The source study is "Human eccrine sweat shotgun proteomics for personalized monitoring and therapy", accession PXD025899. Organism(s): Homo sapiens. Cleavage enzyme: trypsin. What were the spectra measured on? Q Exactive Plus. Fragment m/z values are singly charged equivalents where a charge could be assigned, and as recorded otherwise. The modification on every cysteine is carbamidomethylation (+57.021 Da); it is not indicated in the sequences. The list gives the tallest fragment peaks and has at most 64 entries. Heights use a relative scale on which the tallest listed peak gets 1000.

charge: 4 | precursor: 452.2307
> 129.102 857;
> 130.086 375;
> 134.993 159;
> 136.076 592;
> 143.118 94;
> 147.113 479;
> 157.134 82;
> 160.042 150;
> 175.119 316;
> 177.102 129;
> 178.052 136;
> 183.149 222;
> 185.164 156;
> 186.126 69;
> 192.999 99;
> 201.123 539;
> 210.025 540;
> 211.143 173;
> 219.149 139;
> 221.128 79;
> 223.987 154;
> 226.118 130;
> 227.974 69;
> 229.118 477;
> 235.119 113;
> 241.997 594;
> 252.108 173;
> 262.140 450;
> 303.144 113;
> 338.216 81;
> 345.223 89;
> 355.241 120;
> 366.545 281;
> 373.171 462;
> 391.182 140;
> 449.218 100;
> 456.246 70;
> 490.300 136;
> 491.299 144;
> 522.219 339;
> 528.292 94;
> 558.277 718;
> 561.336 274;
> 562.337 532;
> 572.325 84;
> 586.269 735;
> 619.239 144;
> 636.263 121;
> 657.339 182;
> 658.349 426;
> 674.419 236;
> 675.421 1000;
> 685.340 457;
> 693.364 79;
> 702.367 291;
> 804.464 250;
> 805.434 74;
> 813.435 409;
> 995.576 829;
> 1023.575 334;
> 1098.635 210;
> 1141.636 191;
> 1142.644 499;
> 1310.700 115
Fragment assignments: y1-H2O (129.102) | y1-NH3 (130.086) | Imm-Y (136.076) | y1 (147.113) | b5+++ (229.118) | y2 (262.140) | b2-NH3 (303.144) | y3-H2O (373.171) | y3 (391.182) | b3 (449.218) | y4 (522.219) | a4 (558.277) | b4 (586.269) | y5-NH3 (619.239) | y5 (636.263) | b5 (685.340) | b6 (813.435) | a8 (995.576) | b8 (1023.575)
Rank 1: YREHVKPLFNMEDK (prob. 99%)
Precursor error: +0.4 ppm; Matched intensity: 45%; Protein: Bleomycin hydrolase (BLMH, Q13867); Protein's organism: Homo sapiens; Observed mass: 1804.894 Da; Termini: one end was not made by the enzyme; Stretches of unproven order: Y1-E3, P7-L8